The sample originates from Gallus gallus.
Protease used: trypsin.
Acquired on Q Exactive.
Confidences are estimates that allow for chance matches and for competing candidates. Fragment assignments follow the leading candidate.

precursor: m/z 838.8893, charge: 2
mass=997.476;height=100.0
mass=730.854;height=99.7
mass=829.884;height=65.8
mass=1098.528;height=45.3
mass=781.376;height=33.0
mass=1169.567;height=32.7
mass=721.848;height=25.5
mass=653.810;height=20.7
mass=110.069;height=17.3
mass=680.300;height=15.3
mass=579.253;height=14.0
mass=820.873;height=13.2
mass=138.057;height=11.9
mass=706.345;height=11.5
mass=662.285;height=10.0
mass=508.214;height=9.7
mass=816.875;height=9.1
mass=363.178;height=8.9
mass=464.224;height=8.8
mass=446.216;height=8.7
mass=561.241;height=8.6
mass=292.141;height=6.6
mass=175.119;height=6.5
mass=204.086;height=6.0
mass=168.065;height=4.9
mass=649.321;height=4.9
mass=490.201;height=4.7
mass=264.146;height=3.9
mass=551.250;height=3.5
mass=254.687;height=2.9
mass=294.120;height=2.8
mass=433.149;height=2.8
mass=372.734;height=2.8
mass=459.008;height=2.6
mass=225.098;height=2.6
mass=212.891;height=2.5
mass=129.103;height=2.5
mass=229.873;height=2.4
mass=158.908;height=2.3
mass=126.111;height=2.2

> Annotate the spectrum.
175.119 = y1 +R, 649.321 = y7, 706.345 = y8 +G, 997.476 = y11 +PGH, 1098.528 = y12 +T, 1169.567 = y13 +A, 653.810 = y14²⁺ +H, 730.854 = y16²⁺ +PG, 781.376 = y17²⁺ +T, 508.214 = b5, 579.253 = b6 +A, 680.300 = b7 +T, 721.848 = y16-H2O²⁺, 490.201 = b5-H2O, 561.241 = b6-H2O, 662.285 = b7-H2O, 829.884 = precursor-H2O²⁺, 292.141 = internal PGH, 363.178 = internal PGHA, 464.224 = internal PGHAT, 110.069 = Imm-H

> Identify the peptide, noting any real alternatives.
DTPGHATPGHGGATSSAR - 0.99

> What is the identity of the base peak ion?
Peak m/z 997.476 -> y11: the last 11 residues (PGHGGATSSAR), charge 1+.